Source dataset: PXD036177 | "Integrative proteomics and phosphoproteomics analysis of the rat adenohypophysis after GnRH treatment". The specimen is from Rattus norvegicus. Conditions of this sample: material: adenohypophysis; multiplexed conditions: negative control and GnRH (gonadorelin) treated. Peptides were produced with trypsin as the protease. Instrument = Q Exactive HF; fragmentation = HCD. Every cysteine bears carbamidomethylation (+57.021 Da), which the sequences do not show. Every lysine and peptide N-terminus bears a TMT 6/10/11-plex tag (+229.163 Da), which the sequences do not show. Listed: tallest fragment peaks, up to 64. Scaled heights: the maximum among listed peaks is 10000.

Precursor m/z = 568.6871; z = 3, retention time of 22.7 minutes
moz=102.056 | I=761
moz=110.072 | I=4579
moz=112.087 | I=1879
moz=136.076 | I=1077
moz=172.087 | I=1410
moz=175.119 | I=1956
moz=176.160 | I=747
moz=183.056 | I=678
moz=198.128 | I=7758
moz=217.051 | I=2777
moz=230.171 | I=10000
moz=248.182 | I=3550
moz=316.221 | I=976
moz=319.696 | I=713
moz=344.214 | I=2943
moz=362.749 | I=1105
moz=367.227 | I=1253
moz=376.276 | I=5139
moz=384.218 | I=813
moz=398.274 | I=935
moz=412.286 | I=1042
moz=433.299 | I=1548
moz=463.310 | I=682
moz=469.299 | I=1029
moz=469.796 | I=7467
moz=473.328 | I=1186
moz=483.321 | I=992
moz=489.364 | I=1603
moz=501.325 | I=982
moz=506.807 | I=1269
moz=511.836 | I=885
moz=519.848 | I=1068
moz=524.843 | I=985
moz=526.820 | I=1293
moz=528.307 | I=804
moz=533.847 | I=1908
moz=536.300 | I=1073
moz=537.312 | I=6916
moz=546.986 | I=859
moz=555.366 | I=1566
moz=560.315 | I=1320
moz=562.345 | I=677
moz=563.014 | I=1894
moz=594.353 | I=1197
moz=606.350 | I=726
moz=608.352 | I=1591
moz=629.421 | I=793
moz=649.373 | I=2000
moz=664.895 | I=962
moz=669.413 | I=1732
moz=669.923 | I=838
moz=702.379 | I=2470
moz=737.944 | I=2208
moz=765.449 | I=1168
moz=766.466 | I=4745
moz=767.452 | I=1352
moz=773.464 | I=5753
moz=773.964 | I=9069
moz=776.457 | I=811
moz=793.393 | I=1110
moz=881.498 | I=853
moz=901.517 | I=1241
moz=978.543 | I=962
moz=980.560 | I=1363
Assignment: HKVDNYLK
Match confidence: 99%
Calculated mass: 1703.0339 Da
Intensity explained: 36%
Bond coverage: 7 of 7
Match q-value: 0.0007
Organism: Rattus norvegicus
Order taken from the database: none
Fragment assignments: {"whole tag": 230.171, "b4^2+": 469.796, "y1": 376.276, "y4": 766.466, "H immonium": 110.072, "p-17^3+": 563.014, "y7^2+": 669.413, "y2": 489.364, "b6^2+": 608.352, "y6": 980.560, "b5^2+": 526.820, "b1": 367.227, "b2^2+": 362.749, "Y immonium": 136.076, "b3^2+": 412.286, "b7^2+": 664.895, "y5": 881.498}